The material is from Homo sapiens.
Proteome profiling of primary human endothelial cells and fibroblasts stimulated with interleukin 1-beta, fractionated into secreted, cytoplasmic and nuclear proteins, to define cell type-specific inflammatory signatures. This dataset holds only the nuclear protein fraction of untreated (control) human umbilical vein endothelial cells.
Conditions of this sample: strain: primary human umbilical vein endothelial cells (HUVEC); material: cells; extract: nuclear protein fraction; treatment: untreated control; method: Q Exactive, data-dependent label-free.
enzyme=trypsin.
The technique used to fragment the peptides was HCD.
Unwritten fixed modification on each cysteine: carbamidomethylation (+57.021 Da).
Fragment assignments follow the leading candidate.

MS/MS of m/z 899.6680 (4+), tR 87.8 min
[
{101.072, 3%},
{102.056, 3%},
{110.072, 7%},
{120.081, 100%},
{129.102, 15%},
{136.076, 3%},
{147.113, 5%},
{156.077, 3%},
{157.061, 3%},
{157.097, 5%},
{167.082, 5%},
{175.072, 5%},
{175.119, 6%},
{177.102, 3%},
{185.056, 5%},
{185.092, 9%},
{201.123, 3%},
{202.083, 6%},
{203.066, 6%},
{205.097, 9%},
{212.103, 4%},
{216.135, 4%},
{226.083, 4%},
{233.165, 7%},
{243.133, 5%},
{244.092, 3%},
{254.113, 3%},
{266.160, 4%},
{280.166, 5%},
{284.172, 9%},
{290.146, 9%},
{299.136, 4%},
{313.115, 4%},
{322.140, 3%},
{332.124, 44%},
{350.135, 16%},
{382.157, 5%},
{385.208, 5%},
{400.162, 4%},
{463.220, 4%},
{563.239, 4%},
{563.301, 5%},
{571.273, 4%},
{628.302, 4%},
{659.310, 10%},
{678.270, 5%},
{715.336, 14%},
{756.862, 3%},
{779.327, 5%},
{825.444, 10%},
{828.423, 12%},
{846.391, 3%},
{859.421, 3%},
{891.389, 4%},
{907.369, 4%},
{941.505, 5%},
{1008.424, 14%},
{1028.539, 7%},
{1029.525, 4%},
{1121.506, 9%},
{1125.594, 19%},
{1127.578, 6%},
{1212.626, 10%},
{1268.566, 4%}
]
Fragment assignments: {"102.056": "Imm-E", "110.072": "Imm-H", "120.081": "Imm-F", "129.102": "y1-H2O", "147.113": "y1", "157.097": "int. SP-CO", "167.082": "int. SP-H2O", "175.072": "a2", "185.056": "b2-H2O", "185.092": "int. SP", "201.123": "int. SI", "202.083": "int. NS", "203.066": "b2", "212.103": "int. PN", "216.135": "int. SK", "226.083": "int. EN-H2O", "243.133": "int. IE", "244.092": "int. EN", "266.160": "y2-H2O", "284.172": "y2", "299.136": "int. PNS", "322.140": "a3", "332.124": "b3-H2O", "350.135": "b3", "385.208": "int. SPSI", "463.220": "b4", "563.301": "y10++", "628.302": "y5", "715.336": "y6", "828.423": "y7", "941.505": "y8", "1028.539": "y9", "1125.594": "y10", "1127.578": "y22++", "1212.626": "y11"}
Plausible peptides:
#1 DSFIENSSSNCTSGSSKPNSPSISPSILSNTEHK, probability 90%
Modifications: only the fixed ones
Source protein: Ataxin-2 (ATXN2, Q99700)
Precursor neutral mass: 3594.643 Da
Order not shown by the fragments: D1-S2, E5-T12, S13-I23, N30-E32